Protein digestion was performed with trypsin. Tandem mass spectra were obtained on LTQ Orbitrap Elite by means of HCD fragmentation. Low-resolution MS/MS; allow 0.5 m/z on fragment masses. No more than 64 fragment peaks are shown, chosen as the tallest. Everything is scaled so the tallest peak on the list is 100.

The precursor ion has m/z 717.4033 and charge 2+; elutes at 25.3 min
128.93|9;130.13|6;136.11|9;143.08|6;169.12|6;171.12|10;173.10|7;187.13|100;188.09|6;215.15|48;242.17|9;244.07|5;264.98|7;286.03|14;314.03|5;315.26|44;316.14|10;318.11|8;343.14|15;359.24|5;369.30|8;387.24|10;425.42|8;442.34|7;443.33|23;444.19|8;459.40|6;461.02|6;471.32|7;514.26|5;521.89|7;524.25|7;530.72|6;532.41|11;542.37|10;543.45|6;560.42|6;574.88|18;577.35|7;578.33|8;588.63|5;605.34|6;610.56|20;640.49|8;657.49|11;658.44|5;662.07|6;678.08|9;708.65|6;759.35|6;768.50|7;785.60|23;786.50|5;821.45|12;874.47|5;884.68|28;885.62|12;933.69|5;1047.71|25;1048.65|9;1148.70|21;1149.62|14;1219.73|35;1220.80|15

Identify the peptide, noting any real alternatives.
TLATYVQDVKPAK
Est. probability: 0.99
Other candidates: nothing close

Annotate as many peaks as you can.
a(2)	187.13
b(2)	215.15
y(3)	315.26
y(11)	1219.73
y(8)	884.68
y(9)	1047.71
y(4)	443.33
y(7)	785.60
y(10)	1148.70
y(11) 2+	610.56
y(10) 2+	574.88
y(11) isotope	1220.80
y(10) isotope	1149.62
y(8) isotope	885.62
b(5)-H2O	532.41
y(6)	657.49
y(5)	542.37
b(4)	387.24
imm. Y	136.11
y(9) isotope	1048.65
b(4)-H2O	369.30
y(4) isotope	444.19
y(4)-H2O	425.42
y(6)-NH3	640.49
y(7)-NH3	768.50
parent-H2O 2+	708.65
b(8)-H2O	874.47
y(6) isotope	658.44
y(7) isotope	786.50
a(4)	359.24